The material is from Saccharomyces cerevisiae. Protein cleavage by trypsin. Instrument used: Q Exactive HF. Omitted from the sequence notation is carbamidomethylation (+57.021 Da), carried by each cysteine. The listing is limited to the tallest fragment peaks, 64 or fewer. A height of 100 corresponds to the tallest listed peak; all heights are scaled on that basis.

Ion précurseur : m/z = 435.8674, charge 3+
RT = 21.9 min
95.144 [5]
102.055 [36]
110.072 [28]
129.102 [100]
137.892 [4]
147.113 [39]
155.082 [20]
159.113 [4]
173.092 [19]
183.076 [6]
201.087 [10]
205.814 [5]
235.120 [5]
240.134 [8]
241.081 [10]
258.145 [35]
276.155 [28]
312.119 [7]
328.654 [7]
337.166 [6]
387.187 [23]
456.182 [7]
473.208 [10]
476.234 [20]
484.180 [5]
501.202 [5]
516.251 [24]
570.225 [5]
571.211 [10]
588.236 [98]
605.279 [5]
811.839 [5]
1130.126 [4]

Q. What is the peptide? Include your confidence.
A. SNRDDLEAEEK (99%)

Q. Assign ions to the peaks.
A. 129.102 [y1-H2O], 588.236 [b5], 147.113 [y1], 102.055 [Imm-E], 258.145 [y2-H2O], 276.155 [y2], 387.187 [y3-H2O], 476.234 [y4], 173.092 [int(EA-CO)], 571.211 [b5-NH3], 201.087 [int(EA)], 473.208 [b4], 456.182 [b4-NH3], 183.076 [int(EA-H2O)], 570.225 [b5-H2O], 501.202 [int(NRDD)], 605.279 [y5]

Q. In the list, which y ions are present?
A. y1, y2, y4 and y5.

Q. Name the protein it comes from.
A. Uncharacterized protein YLR257W (YLR257W, Q06146), residues 96 to 106.

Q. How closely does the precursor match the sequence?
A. The deviation from the calculated m/z of 435.8688 is -3.1 ppm.

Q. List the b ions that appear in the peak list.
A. b4 and b5.